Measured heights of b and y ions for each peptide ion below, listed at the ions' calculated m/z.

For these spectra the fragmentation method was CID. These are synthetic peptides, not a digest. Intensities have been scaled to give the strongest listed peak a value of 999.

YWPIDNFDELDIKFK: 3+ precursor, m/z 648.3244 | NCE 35
268.184 / 1 <y(4)^2+>
294.181 / 3 <y(2)>
325.697 / 1 <y(5)^2+>
350.150 / 136 <b(2)>
382.239 / 1 <y(6)^2+>
422.276 / 4 <y(3)>
447.203 / 4 <b(3)>
504.274 / 2 <y(8)^2+>
535.360 / 12 <y(4)>
560.287 / 4 <b(4)>
577.808 / 3 <y(9)^2+>
634.830 / 10 <y(10)^2+>
650.387 / 1 <y(5)>
675.314 / 2 <b(5)>
692.343 / 8 <y(11)^2+>
748.885 / 12 <y(12)^2+>
763.471 / 2 <y(6)>
789.357 / 7 <b(6)>
797.412 / 999 <y(13)^2+>
825.396 / 3 <b(13)^2+>
892.514 / 5 <y(7)>
898.930 / 2 <b(14)^2+>
936.425 / 1 <b(7)>
1007.541 / 2 <y(8)>
1051.452 / 2 <b(8)>
1154.609 / 1 <y(9)>
1180.495 / 1 <b(9)>
1268.652 / 1 <y(10)>
1383.679 / 1 <y(11)>
1408.606 / 1 <b(11)>

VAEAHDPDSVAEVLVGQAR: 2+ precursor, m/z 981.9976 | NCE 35
300.155 / 3 <b(3)>
371.193 / 8 <b(4)>
374.215 / 14 <y(3)>
431.236 / 99 <y(4)>
508.251 / 91 <b(5)>
511.233 / 11 <b(10)^2+>
521.306 / 6 <y(10)^2+>
530.305 / 68 <y(5)>
564.822 / 5 <y(11)^2+>
611.273 / 5 <b(12)^2+>
622.336 / 28 <y(12)^2+>
623.278 / 443 <b(6)>
643.389 / 144 <y(6)>
660.807 / 15 <b(13)^2+>
717.349 / 14 <b(14)^2+>
720.331 / 7 <b(7)>
728.376 / 41 <y(14)^2+>
742.457 / 90 <y(7)>
795.394 / 21 <b(16)^2+>
796.905 / 107 <y(15)^2+>
832.424 / 210 <y(16)^2+>
835.358 / 136 <b(8)>
859.423 / 35 <b(17)^2+>
871.500 / 80 <y(8)>
894.942 / 14 <b(18)^2+>
896.945 / 69 <y(17)^2+>
922.390 / 34 <b(9)>
932.463 / 55 <y(18)^2+>
942.537 / 235 <y(9)>
1021.458 / 53 <b(10)>
1041.605 / 46 <y(10)>
1092.496 / 51 <b(11)>
1128.637 / 227 <y(11)>
1221.538 / 66 <b(12)>
1243.664 / 31 <y(12)>
1320.607 / 93 <b(13)>
1340.717 / 999 <y(13)>
1433.691 / 77 <b(14)>
1455.744 / 253 <y(14)>
1532.759 / 108 <b(15)>
1589.781 / 6 <b(16)>
1592.803 / 32 <y(15)>
1663.840 / 4 <y(16)>
1717.839 / 31 <b(17)>
1788.876 / 37 <b(18)>

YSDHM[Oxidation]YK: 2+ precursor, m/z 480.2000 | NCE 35
147.113 / 54 <y(1)>
251.103 / 252 <b(2)>
252.098 / 23 <b(4)^2+>
297.639 / 125 <y(4)^2+>
310.176 / 169 <y(2)>
325.616 / 2 <b(5)^2+>
355.152 / 584 <y(5)^2+>
366.130 / 208 <b(3)>
398.668 / 997 <y(6)^2+>
407.147 / 13 <b(6)^2+>
457.212 / 453 <y(3)>
503.188 / 146 <b(4)>
594.270 / 754 <y(4)>
650.224 / 136 <b(5)>
709.297 / 999 <y(5)>
796.329 / 565 <y(6)>
813.287 / 379 <b(6)>

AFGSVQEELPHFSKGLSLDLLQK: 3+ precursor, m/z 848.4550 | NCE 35
275.171 / 15 <y(2)>
276.134 / 23 <b(3)>
363.166 / 16 <b(4)>
365.229 / 5 <y(6)^2+>
388.255 / 23 <y(3)>
462.235 / 40 <b(5)>
465.287 / 15 <y(8)^2+>
501.340 / 100 <y(4)>
557.845 / 47 <y(10)^2+>
590.293 / 61 <b(6)>
598.291 / 23 <b(11)^2+>
601.361 / 108 <y(11)^2+>
616.366 / 45 <y(5)>
674.895 / 80 <y(12)^2+>
715.341 / 66 <b(13)^2+>
719.336 / 70 <b(7)>
729.451 / 111 <y(6)>
743.425 / 194 <y(13)^2+>
779.388 / 143 <b(14)^2+>
791.951 / 999 <y(14)^2+>
816.483 / 265 <y(7)>
864.441 / 34 <b(16)^2+>
907.957 / 35 <b(17)^2+>
913.015 / 110 <y(16)^2+>
929.567 / 55 <y(8)>
961.463 / 111 <b(9)>
964.499 / 30 <b(18)^2+>
977.536 / 356 <y(17)^2+>
986.588 / 142 <y(9)>
1022.013 / 50 <b(19)^2+>
1041.565 / 592 <y(18)^2+>
1058.515 / 40 <b(10)>
1078.555 / 79 <b(20)^2+>
1091.099 / 239 <y(19)^2+>
1114.683 / 43 <y(10)>
1134.615 / 22 <y(20)^2+>
1135.097 / 186 <b(21)^2+>
1163.126 / 568 <y(21)^2+>
1195.574 / 30 <b(11)>
1199.126 / 37 <b(22)^2+>
1201.715 / 34 <y(11)>
1236.660 / 21 <y(22)^2+>
1342.643 / 22 <b(12)>
1348.783 / 9 <y(12)>
1429.675 / 9 <b(13)>
1485.842 / 4 <y(13)>
1582.895 / 13 <y(14)>
1727.875 / 6 <b(16)>
1814.907 / 2 <b(17)>
1825.022 / 4 <y(16)>

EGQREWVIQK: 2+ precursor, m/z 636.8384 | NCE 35
187.071 / 3 <b(2)>
275.171 / 145 <y(2)>
300.640 / 3 <b(5)^2+>
315.130 / 5 <b(3)>
388.255 / 233 <y(3)>
393.680 / 11 <b(6)^2+>
401.727 / 1 <y(6)^2+>
443.214 / 56 <b(7)^2+>
471.231 / 49 <b(4)>
479.777 / 6 <y(7)^2+>
487.324 / 95 <y(4)>
499.756 / 60 <b(8)^2+>
543.806 / 30 <y(8)^2+>
563.786 / 88 <b(9)^2+>
572.317 / 899 <y(9)^2+>
600.274 / 145 <b(5)>
673.403 / 120 <y(5)>
786.353 / 157 <b(6)>
802.446 / 41 <y(6)>
885.421 / 720 <b(7)>
958.547 / 12 <y(7)>
998.505 / 999 <b(8)>
1126.564 / 443 <b(9)>
1143.627 / 7 <y(9)>

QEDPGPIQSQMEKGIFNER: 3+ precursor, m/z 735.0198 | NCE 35
258.108 / 22 <b(2)>
283.140 / 9 <y(4)^2+>
304.162 / 6 <y(2)>
339.682 / 8 <y(5)^2+>
368.193 / 1 <y(6)^2+>
373.135 / 32 <b(3)>
418.204 / 17 <y(3)>
432.240 / 55 <y(7)^2+>
470.188 / 3 <b(4)>
496.762 / 12 <y(8)^2+>
527.210 / 5 <b(5)>
562.282 / 43 <y(9)^2+>
565.273 / 92 <y(4)>
624.262 / 1 <b(6)>
626.311 / 24 <y(10)^2+>
669.827 / 189 <y(11)^2+>
678.357 / 19 <y(5)>
733.856 / 1 <y(12)^2+>
734.840 / 1 <b(13)^2+>
735.378 / 36 <y(6)>
737.346 / 7 <b(7)>
763.351 / 2 <b(14)^2+>
790.398 / 19 <y(13)^2+>
819.893 / 9 <b(15)^2+>
838.925 / 224 <y(14)^2+>
863.473 / 25 <y(7)>
865.405 / 10 <b(8)>
867.436 / 105 <y(15)^2+>
893.427 / 4 <b(16)^2+>
915.962 / 999 <y(16)^2+>
950.449 / 6 <b(17)^2+>
952.437 / 2 <b(9)>
992.516 / 15 <y(8)>
1014.970 / 7 <b(18)^2+>
1037.997 / 7 <y(18)^2+>
1080.496 / 3 <b(10)>
1123.556 / 8 <y(9)>
1211.536 / 2 <b(11)>
1251.615 / 2 <y(10)>
1338.647 / 3 <y(11)>
1340.579 / 5 <b(12)>
1466.706 / 1 <y(12)>
1579.790 / 1 <y(13)>

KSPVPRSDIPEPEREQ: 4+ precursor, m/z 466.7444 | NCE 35
147.076 / 3 <y(1)>
157.097 / 1 <b(3)^2+>
206.631 / 1 <b(4)^2+>
216.134 / 1 <b(2)>
251.485 / 1 <b(7)^3+>
255.158 / 1 <b(5)^2+>
276.119 / 2 <y(2)>
281.135 / 1 <y(4)^2+>
289.828 / 1 <b(8)^3+>
313.187 / 1 <b(3)>
327.522 / 2 <b(9)^3+>
329.661 / 571 <y(5)^2+>
333.208 / 1 <b(6)^2+>
359.873 / 158 <b(10)^3+>
376.724 / 1 <b(7)^2+>
394.183 / 48 <y(6)^2+>
402.887 / 379 <b(11)^3+>
412.255 / 2 <b(4)>
432.220 / 14 <y(3)>
442.709 / 53 <y(7)^2+>
452.557 / 3 <y(11)^3+>
478.253 / 4 <b(13)^3+>
484.907 / 1 <y(12)^3+>
490.780 / 999 <b(9)^2+>
499.251 / 1 <y(8)^2+>
509.308 / 1 <b(5)>
530.286 / 8 <b(14)^3+>
539.306 / 87 <b(10)^2+>
550.281 / 2 <y(14)^3+>
556.765 / 1 <y(9)^2+>
561.263 / 18 <y(4)>
579.292 / 16 <y(15)^3+>
600.281 / 1 <y(10)^2+>
603.828 / 781 <b(11)^2+>
652.354 / 1 <b(12)^2+>
658.315 / 358 <y(5)>
665.409 / 1 <b(6)>
678.331 / 1 <y(11)^2+>
726.857 / 1 <y(12)^2+>
752.441 / 2 <b(7)>
776.392 / 1 <y(13)^2+>
787.358 / 8 <y(6)>
867.468 / 2 <b(8)>
868.434 / 1 <y(15)^2+>
884.411 / 1 <y(7)>

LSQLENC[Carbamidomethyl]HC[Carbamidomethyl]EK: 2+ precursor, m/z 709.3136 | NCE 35
201.123 / 3 <b(2)>
276.155 / 35 <y(2)>
329.182 / 152 <b(3)>
367.141 / 3 <y(5)^2+>
424.163 / 50 <y(6)^2+>
436.186 / 362 <y(3)>
442.266 / 99 <b(4)>
488.684 / 20 <y(7)^2+>
545.226 / 125 <y(8)^2+>
571.309 / 95 <b(5)>
573.245 / 270 <y(4)>
609.255 / 305 <y(9)^2+>
636.261 / 52 <b(10)^2+>
652.772 / 819 <y(10)^2+>
685.352 / 61 <b(6)>
733.276 / 266 <y(5)>
845.382 / 55 <b(7)>
847.319 / 897 <y(6)>
976.361 / 999 <y(7)>
982.441 / 291 <b(8)>
1089.445 / 640 <y(8)>
1142.472 / 124 <b(9)>
1217.504 / 54 <y(9)>
1271.514 / 199 <b(10)>
1304.536 / 17 <y(10)>

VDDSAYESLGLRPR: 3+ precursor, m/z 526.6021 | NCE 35
175.119 / 4 <y(1)>
215.103 / 80 <b(2)>
271.182 / 1 <y(4)^2+>
272.172 / 3 <y(2)>
299.693 / 12 <y(5)^2+>
330.130 / 31 <b(3)>
356.235 / 7 <y(6)^2+>
399.751 / 33 <y(7)^2+>
417.162 / 27 <b(4)>
428.273 / 1 <y(3)>
464.272 / 74 <y(8)^2+>
488.199 / 52 <b(5)>
541.357 / 1 <y(4)>
545.804 / 322 <y(9)^2+>
581.322 / 135 <y(10)^2+>
598.378 / 1 <y(5)>
624.838 / 182 <y(11)^2+>
651.262 / 6 <b(6)>
653.817 / 2 <b(12)^2+>
682.352 / 999 <y(12)^2+>
702.344 / 1 <b(13)^2+>
711.462 / 1 <y(6)>
739.865 / 478 <y(13)^2+>
780.305 / 4 <b(7)>
798.494 / 1 <y(7)>
867.337 / 1 <b(8)>
980.421 / 1 <b(9)>

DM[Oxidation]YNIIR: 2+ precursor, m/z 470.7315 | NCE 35
175.119 / 96 <y(1)>
258.169 / 2 <y(4)^2+>
263.070 / 323 <b(2)>
288.203 / 342 <y(2)>
339.700 / 7 <y(5)^2+>
401.287 / 117 <y(3)>
413.218 / 94 <y(6)^2+>
426.133 / 155 <b(3)>
515.330 / 290 <y(4)>
540.176 / 60 <b(4)>
653.260 / 157 <b(5)>
678.393 / 999 <y(5)>
766.344 / 57 <b(6)>
825.429 / 2 <y(6)>

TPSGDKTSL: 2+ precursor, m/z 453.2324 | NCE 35
132.102 / 20 <y(1)>
199.108 / 266 <b(2)>
219.134 / 77 <y(2)>
282.155 / 2 <y(5)^2+>
286.140 / 106 <b(3)>
310.666 / 7 <y(6)^2+>
320.182 / 24 <y(3)>
343.161 / 25 <b(4)>
344.169 / 4 <b(7)^2+>
354.182 / 115 <y(7)^2+>
387.685 / 184 <b(8)^2+>
402.709 / 999 <y(8)^2+>
448.277 / 27 <y(4)>
458.188 / 20 <b(5)>
563.304 / 51 <y(5)>
586.283 / 72 <b(6)>
620.325 / 183 <y(6)>
687.331 / 85 <b(7)>
707.357 / 448 <y(7)>
774.363 / 110 <b(8)>
804.410 / 32 <y(8)>